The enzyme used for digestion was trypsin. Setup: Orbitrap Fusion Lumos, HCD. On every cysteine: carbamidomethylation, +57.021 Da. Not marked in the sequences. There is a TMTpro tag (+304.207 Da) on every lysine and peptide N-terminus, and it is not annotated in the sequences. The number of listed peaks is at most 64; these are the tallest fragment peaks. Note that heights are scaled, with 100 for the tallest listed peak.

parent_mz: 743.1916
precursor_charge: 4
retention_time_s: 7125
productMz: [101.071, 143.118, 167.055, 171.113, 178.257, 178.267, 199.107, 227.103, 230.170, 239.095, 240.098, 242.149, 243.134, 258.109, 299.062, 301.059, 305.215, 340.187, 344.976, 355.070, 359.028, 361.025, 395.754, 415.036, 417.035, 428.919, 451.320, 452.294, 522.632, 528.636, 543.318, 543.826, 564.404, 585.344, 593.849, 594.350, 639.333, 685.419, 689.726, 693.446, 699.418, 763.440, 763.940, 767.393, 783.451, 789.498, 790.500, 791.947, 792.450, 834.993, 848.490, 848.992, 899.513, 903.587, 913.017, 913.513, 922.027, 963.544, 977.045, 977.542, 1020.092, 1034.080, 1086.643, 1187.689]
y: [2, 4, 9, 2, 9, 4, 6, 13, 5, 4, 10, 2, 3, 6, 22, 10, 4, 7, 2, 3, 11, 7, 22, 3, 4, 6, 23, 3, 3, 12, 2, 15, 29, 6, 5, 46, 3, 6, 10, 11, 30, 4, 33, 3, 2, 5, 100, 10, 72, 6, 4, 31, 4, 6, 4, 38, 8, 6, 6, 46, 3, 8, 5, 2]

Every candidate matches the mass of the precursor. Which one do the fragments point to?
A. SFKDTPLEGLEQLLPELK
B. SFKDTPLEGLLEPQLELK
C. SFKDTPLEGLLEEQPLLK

Choice A, SFKDTPLEGLEQLLPELK.

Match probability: 99%
Explained peaks:
y4+: 790.500
b9++: 792.450
b12++: 977.542
b5++: 594.350
b11++: 913.513
b8++: 763.940
b10++: 848.992
b7++: 699.418
y2+: 564.404
y1+: 451.320
y4++: 395.754
b4++: 543.826
int PE: 227.103
y3+: 693.446
int EQ-H2O: 240.098
b13++: 1034.080
int PLE: 340.187
y5+: 903.587
int EQ: 258.109
y9-NH3++: 685.419
y12-NH3++: 834.993
b5-H2O++: 585.344
int TP: 199.107
b4+: 1086.643
cleaved tag: 305.215
int GL-CO: 143.118
int LE: 243.134
y5++: 452.294
int PLEGLE: 639.333
int QL: 242.149
b9-H2O++: 783.451
int GL: 171.113
Imm-Q: 101.071
b5+: 1187.689